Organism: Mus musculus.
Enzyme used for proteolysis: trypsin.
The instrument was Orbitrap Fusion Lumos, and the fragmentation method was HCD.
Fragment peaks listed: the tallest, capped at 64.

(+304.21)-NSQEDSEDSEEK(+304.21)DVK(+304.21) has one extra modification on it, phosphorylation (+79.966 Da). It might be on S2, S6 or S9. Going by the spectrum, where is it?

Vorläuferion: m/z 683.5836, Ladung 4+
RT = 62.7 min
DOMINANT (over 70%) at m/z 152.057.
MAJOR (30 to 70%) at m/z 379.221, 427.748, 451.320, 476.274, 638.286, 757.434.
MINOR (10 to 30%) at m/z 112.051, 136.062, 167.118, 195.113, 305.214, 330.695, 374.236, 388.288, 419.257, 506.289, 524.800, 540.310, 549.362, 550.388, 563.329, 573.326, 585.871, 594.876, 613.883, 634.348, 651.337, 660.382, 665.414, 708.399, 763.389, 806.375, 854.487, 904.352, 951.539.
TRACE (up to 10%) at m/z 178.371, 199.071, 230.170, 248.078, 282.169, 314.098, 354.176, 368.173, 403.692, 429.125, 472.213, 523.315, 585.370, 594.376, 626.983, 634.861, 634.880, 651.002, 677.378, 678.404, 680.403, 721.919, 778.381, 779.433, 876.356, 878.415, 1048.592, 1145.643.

The assignment to S6 agrees with y_7^2 at 721.919 and y_8^2 at 779.433, while the assignment to S9 does not. Ion evidence (b_2 at 506.289, b_3 at 634.348 and b_4 at 763.389) fits S6, not S2. Localized to S6: (+304.21)-NSQEDS(+79.97)EDSEEK(+304.21)DVK(+304.21).

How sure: very strong, 98%
Peaks accounted for:
- y_1, 451.320
- b_3, 634.348
- whole tag, 305.214
- b_1, 419.257
- b_4, 763.389
- y_2, 550.388
- y_4^2, 549.362
- y_5^2, 613.883
- b_2, 506.289
- y_3, 665.414
- y_7^2, 721.919
- b_5, 878.415
- y_6^2, 678.404
- y_8^2, 779.433